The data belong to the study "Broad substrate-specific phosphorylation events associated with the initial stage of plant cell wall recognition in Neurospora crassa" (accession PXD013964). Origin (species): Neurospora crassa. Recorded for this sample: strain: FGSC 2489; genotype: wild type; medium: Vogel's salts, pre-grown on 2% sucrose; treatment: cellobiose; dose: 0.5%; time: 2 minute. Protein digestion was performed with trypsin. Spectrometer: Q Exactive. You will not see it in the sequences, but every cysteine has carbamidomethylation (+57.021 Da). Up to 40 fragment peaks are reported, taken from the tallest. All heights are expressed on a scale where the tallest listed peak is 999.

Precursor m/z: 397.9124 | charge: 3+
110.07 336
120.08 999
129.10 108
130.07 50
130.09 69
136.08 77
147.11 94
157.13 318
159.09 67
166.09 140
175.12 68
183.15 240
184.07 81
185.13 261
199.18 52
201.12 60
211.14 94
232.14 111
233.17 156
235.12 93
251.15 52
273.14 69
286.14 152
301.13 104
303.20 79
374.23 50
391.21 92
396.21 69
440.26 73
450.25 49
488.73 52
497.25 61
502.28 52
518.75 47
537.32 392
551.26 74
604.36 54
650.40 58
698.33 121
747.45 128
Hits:
#1 LALFPLPHGVK: confident, 99%
PTMs: none; Formula: C59H94N14O12; Precursor mass error: -1.8 ppm; Bond coverage: 7 of 10; Protein: Uncharacterized protein (NCU01722, V5INA4); Species: Neurospora crassa; Residues whose order the peaks leave open: L1-A2, L3-F4, G9-V10
Peak labels: [(147.11, "y1"), (303.20, "y3"), (440.26, "y4"), (537.32, "y5"), (650.40, "y6"), (747.45, "y7"), (374.23, "y7²⁺"), (185.13, "b2"), (129.10, "y1-H2O"), (130.09, "y1-NH3"), (157.13, "a2"), (183.15, "PL-CO internal"), (211.14, "PL internal"), (235.12, "PH internal"), (391.21, "PHGV internal"), (110.07, "immonium H"), (120.08, "immonium F")]